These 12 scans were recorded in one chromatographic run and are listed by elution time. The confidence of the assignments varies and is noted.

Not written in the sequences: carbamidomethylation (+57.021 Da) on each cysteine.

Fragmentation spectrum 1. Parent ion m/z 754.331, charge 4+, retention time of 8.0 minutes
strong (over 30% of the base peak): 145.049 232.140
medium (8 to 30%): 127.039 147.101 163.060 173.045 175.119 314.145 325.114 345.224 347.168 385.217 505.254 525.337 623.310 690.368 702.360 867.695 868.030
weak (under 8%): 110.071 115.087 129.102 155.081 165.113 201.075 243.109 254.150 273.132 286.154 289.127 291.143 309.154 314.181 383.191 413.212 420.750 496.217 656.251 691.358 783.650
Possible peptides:
1) AAGGGVPGVGAGVGGHHSHSHPAHDDDDDDGR via the M+1 peak [60%]
What each peak is: 110.07 (imm H), 115.09 (a2), 175.12 (y1), 232.14 (y2), 243.11 (internal AGGG), 254.15 (internal GVP), 314.15 (b5), 347.17 (y3), 385.22 (a6), 413.21 (b6), 867.70 (y26³⁺), 868.03 (y26³⁺ isotope)

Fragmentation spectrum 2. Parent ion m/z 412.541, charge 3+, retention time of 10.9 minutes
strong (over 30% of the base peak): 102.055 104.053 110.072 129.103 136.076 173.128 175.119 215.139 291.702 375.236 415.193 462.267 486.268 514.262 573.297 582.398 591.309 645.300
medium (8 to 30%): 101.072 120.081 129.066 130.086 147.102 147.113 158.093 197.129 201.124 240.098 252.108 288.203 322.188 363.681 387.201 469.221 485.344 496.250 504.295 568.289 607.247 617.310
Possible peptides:
1) ER[+28.0313]EAMESSIR [80%]
What each peak is: 102.06 (a1), 104.05 (imm M), 158.09 (y1-NH3), 173.13 (internal SI-CO), 175.12 (y1), 201.12 (internal SI), 288.20 (y2), 375.24 (y3), 462.27 (y4), 486.27 (a4), 496.25 (b4-H2O), 514.26 (b4), 573.30 (y5-H2O), 591.31 (y5), 617.31 (a5), 645.30 (b5)

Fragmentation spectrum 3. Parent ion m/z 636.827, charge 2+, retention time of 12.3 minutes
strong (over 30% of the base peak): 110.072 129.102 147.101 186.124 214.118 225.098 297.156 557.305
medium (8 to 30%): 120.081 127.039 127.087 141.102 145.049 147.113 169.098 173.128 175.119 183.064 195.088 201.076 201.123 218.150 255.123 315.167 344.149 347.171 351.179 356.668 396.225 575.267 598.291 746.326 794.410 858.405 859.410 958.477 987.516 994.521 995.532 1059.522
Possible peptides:
1) NVTVLM[+15.9949]AGHDAK via the M+1 peak [99%]
Mods: oxidation on M6
Share of listed intensity explained: 39%
What each peak is: 110.07 (imm H), 129.10 (y1-H2O), 147.11 (y1), 186.12 (a2), 201.12 (y2-NH3), 214.12 (b2), 218.15 (y2), 297.16 (b3-H2O), 315.17 (b3), 396.23 (b4-H2O), 598.29 (y6), 794.41 (y8-CH4SO), 858.41 (y8), 859.41 (y8 isotope)

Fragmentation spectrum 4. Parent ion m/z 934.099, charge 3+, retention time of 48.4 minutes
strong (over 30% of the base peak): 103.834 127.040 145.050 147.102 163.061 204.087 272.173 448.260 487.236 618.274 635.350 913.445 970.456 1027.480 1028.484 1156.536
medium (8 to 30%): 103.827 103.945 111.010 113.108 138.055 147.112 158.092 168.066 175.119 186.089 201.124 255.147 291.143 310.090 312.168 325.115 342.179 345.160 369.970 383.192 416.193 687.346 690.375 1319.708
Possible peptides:
1) NASDVAGATAGGAGAGTGAGEGAGGPEGEAGTPR via the M+2 peak [60%]
What each peak is: 158.09 (a2), 175.12 (y1), 186.09 (b2), 255.15 (y2-NH3), 272.17 (y2), 687.35 (y7), 913.45 (y9), 970.46 (y10), 1027.48 (y11), 1028.48 (y11 isotope), 1156.54 (y29²⁺)

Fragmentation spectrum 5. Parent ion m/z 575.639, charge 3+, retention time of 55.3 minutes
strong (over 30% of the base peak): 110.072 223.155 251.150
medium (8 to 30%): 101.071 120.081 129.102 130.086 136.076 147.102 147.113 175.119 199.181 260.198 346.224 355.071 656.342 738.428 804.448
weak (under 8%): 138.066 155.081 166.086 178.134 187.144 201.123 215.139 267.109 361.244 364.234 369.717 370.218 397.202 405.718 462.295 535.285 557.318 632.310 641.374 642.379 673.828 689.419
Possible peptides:
1) HLLYEHQN[+0.9840]NITTLK [95%]
Mods: deamidation on N8
Share of listed intensity explained: 71%
What each peak is: 101.07 (imm Q), 110.07 (imm H), 129.10 (y1-H2O), 130.09 (y1-NH3), 136.08 (imm Y), 147.11 (y1), 187.14 (internal IT-CO), 215.14 (internal IT), 223.16 (a2), 251.15 (b2), 260.20 (y2), 267.11 (internal EH), 346.22 (b3-H2O), 361.24 (y3), 364.23 (b3), 397.20 (b6²⁺), 462.30 (y4), 535.29 (y9²⁺), 632.31 (b10²⁺), 656.34 (b5), 673.83 (b11-H2O²⁺), 689.42 (y6), 804.45 (y7)

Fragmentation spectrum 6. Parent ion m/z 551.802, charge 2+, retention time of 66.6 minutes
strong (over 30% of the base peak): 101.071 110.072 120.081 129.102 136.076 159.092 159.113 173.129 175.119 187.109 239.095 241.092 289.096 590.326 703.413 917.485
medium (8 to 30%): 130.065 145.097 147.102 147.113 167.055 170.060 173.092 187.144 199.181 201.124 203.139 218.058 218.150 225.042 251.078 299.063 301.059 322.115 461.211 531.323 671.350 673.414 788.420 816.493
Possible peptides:
1) HPPEPLQTAL [45%]
2) WNELTIQAK [10%]
More than one peptide fits the precursor and some of the fragments.
What each peak is (best match): 101.07 (imm Q), 110.07 (imm H), 203.14 (y2), 461.21 (b4), 671.35 (b6)

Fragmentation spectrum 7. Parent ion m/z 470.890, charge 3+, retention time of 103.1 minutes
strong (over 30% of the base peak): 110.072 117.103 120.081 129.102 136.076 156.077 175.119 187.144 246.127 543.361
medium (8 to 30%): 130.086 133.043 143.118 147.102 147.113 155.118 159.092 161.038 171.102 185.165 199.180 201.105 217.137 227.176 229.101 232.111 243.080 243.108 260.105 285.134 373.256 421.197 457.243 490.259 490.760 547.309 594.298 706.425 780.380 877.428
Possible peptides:
1) CIVCPWHFYK via the M+1 peak [90%]
Mods: only the fixed ones
Share of listed intensity explained: 55%
What each peak is: 110.07 (imm H), 120.08 (imm F), 129.10 (y1-H2O), 130.09 (y1-NH3), 133.04 (a1), 136.08 (imm Y), 147.11 (y1), 159.09 (imm W), 232.11 (internal VC-CO), 246.13 (a2), 260.11 (internal VC), 285.13 (internal HF), 421.20 (internal PWH), 457.24 (y3), 594.30 (y4), 780.38 (y5), 877.43 (y6)

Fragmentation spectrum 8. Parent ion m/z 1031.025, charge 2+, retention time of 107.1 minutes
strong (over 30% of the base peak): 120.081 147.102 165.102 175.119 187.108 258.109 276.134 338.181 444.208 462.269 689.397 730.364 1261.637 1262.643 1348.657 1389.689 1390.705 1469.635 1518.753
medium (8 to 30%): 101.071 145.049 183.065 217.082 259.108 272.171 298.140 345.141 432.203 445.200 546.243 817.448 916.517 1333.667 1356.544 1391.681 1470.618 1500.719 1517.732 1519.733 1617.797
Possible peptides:
1) VSEQVQGASEEVQGAVSSLR via the M+1 peak [95%]
Mods: none
Share of listed intensity explained: 40%
What each peak is: 101.07 (imm Q), 175.12 (y1), 187.11 (b2), 298.14 (b3-H2O), 345.14 (internal SEQ), 444.21 (b4), 462.27 (y4), 689.40 (y7), 817.45 (y8), 916.52 (y9), 1261.64 (y12), 1262.64 (y12 isotope), 1389.69 (y14), 1390.71 (y14 isotope), 1500.72 (y15-NH3), 1517.73 (y15)

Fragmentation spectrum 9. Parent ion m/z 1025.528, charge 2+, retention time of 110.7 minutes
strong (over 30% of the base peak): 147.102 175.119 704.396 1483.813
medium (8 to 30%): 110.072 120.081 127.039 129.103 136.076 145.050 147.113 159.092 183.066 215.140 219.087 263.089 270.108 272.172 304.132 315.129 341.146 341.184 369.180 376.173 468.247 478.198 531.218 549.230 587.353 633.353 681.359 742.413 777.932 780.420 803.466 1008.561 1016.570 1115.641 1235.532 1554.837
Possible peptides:
1) SSGTYAPGDVVNVVAGQSTLK [90%]
Mods: none
Share of listed intensity explained: 59%
What each peak is: 129.10 (y1-H2O), 136.08 (imm Y), 147.11 (y1), 215.14 (internal TL), 270.11 (internal PGD), 315.13 (b4-H2O), 341.15 (internal APGD), 369.18 (internal PGDV), 468.25 (internal PGDVV), 478.20 (b5-H2O), 549.23 (b6-H2O), 633.35 (y6), 704.40 (y7), 742.41 (y15²⁺), 777.93 (y16²⁺), 803.47 (y8), 1016.57 (y10), 1115.64 (y11), 1483.81 (y15), 1554.84 (y16)

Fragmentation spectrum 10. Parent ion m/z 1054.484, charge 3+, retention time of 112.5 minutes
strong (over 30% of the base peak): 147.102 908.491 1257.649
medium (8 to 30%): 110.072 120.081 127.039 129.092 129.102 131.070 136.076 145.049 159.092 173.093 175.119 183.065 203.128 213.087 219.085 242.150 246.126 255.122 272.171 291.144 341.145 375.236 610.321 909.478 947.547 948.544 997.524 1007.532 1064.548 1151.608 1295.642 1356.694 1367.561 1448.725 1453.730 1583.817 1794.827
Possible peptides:
1) GAGHDDGSDWQQLPDGASAGSGSVYEAAVSLR via the M+1 peak [60%]
What each peak is: 110.07 (imm H), 136.08 (imm Y), 159.09 (imm W), 175.12 (y1), 242.15 (internal AAV), 341.15 (internal PDGA), 375.24 (y3), 908.49 (y8), 1151.61 (y11), 1367.56 (b13), 1453.73 (y15)

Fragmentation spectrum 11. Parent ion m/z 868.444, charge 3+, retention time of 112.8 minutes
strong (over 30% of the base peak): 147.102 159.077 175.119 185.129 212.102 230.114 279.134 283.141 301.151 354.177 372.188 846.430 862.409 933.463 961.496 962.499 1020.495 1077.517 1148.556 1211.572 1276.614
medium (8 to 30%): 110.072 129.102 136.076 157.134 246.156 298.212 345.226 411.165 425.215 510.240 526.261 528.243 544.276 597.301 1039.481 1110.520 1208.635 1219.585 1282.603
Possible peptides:
1) SAAAAATAVVAAAGAATGAAGSSGEESVVAR via the M+1 peak [99%]
Mods: none
Share of listed intensity explained: 53%
What each peak is: 159.08 (b2), 175.12 (y1), 212.10 (b3-H2O), 230.11 (b3), 246.16 (y2), 283.14 (b4-H2O), 301.15 (b4), 345.23 (y3), 354.18 (b5-H2O), 372.19 (b5), 425.22 (b6-H2O), 526.26 (b7-H2O), 544.28 (b7), 597.30 (b8-H2O), 846.43 (y8), 933.46 (y9), 1020.50 (y10), 1077.52 (y11), 1148.56 (y12), 1219.59 (y13), 1276.61 (y14)

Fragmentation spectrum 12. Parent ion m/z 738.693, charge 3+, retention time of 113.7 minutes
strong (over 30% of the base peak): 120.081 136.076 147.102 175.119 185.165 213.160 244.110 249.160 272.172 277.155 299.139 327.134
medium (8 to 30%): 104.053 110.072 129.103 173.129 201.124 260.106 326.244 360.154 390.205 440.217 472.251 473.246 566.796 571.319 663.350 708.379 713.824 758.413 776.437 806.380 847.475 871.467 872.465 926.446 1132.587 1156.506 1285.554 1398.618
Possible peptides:
1) VILYYYLEDDSMHVAEPR via the M+1 peak [99%]
Mods: none
Share of listed intensity explained: 58%
What each peak is: 104.05 (imm M), 110.07 (imm H), 136.08 (imm Y), 175.12 (y1), 185.17 (a2), 213.16 (b2), 272.17 (y2), 277.16 (y5-H2O²⁺), 299.14 (internal YY-CO), 326.24 (b3), 327.13 (internal YY), 440.22 (internal LYY), 472.25 (y4), 571.32 (y5), 708.38 (y6), 926.45 (y8), 1156.51 (y10), 1285.55 (y11)

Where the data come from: Derived from Chlamydomonas reinhardtii. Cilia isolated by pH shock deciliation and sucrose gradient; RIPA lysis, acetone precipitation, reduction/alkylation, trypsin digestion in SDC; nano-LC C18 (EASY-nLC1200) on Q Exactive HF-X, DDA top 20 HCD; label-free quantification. Experimental condition: strain: 21gr (CC-1690, mt+); genotype: wild type; material: cilia. The peptides come from proteins digested with trypsin. Fragmentation by HCD.